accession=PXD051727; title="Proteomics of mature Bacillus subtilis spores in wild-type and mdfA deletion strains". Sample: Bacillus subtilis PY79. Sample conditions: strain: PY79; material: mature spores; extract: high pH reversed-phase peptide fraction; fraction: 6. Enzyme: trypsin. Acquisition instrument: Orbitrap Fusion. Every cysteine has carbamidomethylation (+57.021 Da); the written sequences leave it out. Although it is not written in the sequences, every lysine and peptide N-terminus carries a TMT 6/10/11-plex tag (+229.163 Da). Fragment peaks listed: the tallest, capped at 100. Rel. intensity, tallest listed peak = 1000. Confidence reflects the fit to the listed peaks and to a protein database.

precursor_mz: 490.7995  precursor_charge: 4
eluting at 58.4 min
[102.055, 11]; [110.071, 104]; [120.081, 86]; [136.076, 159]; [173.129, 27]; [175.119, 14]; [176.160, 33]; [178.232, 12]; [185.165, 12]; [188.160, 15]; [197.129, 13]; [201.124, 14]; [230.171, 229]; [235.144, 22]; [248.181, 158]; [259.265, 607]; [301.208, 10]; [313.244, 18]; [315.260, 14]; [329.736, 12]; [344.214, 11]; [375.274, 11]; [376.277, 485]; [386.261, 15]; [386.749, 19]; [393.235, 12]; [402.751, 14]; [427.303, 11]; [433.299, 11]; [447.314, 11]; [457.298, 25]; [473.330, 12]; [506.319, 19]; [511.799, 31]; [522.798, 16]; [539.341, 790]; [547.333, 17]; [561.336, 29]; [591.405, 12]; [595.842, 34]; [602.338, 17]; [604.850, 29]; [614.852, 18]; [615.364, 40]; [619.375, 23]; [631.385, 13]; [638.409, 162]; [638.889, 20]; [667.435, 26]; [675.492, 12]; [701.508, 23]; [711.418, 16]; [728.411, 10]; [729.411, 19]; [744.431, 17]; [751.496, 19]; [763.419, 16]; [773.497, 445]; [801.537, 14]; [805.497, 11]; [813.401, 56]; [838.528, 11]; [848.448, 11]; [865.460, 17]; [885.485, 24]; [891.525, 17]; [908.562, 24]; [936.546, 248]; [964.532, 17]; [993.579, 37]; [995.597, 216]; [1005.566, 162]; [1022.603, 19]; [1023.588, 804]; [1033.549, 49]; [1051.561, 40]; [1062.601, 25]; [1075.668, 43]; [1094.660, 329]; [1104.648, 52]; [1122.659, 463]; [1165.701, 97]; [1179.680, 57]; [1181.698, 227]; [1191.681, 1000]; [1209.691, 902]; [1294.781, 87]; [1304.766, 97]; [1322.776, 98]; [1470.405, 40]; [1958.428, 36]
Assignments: 376.277 y1 +K, 539.341 y2 +Y, 638.409 y3 +V, 751.496 y4 +L, 838.528 y5 +S, 301.208 b1 +A, 329.736 b2^2 +K, 773.497 b3 +D, 1023.588 b5 +YS, 1122.659 b6 +V, 1209.691 b7 +S, 1322.776 b8 +L, 711.418 b9^2 +V, 1104.648 b6-18, 1191.681 b7-18, 1304.766 b8-18, 995.597 a5, 1094.660 a6, 1181.698 a7, 1294.781 a8, 173.129 int SL-28, 201.124 int SL, 136.076 Imm-Y, 230.171 intact tag
Top hit: AKDYSVSLVYK (confidence 99%)
PTMs: only the fixed ones; Chemical formula: C83[13C]12H153N16[15N]3O24; Monoisotopic mass: 1959.1649 Da; Explained intensity: 71%; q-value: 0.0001; Organism: Bacillus subtilis